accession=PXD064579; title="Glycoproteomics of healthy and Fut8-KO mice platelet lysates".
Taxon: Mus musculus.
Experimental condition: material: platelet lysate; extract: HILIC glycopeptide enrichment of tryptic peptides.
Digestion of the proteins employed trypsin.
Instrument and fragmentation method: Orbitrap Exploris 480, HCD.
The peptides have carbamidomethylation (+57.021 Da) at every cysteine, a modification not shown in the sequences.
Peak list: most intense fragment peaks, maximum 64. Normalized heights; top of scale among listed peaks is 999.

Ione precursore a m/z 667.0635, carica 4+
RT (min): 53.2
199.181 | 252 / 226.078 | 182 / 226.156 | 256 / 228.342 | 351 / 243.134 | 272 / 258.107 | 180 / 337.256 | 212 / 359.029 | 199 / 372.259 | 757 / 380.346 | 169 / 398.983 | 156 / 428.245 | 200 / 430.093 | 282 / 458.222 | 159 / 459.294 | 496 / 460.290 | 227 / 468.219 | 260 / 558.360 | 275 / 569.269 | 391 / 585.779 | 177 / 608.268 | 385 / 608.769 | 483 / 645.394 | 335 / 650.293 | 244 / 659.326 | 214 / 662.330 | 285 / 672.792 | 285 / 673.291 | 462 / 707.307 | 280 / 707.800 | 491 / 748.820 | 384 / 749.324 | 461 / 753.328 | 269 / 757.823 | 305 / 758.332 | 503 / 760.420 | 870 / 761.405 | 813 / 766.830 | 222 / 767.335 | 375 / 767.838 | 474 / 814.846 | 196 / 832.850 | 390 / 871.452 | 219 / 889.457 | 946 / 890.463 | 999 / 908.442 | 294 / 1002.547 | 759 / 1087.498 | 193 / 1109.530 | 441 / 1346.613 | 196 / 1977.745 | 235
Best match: SKDHFGLEGDEESTMLEDSVSPKK
Confidence: probable
Could also be: none in contention
Modifications: none; Molecular formula: C112H177N29O44S; Calculated monoisotopic mass: 2664.2225 Da; Intensity explained: 52%; Bonds covered: 11 of 23; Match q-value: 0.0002; From protein: Talin-1 (Tln1, P26039); Protein positions: 405-428; Neutral mass: 2664.225 Da; Stretches of unproven order: S1-H4, F5-E11, S13-T14, P22-K24
Fragment ions: 372.26 is y3, 459.29 is y4, 468.22 is b4, 558.36 is y5, 608.27 is b11 2+, 608.77 is b11 2+ M+1, 645.39 is y6, 672.79 is b12 2+, 673.29 is b12 2+ M+1, 707.31 is b13-H2O 2+, 707.80 is b13-NH3 2+, 757.82 is b14-H2O 2+, 760.42 is y7, 766.83 is b14 2+, 767.34 is b14 2+ M+1, 767.84 is b14 2+ M+2, 871.45 is y8-H2O, 889.46 is y8, 890.46 is y8 M+1, 1002.55 is y9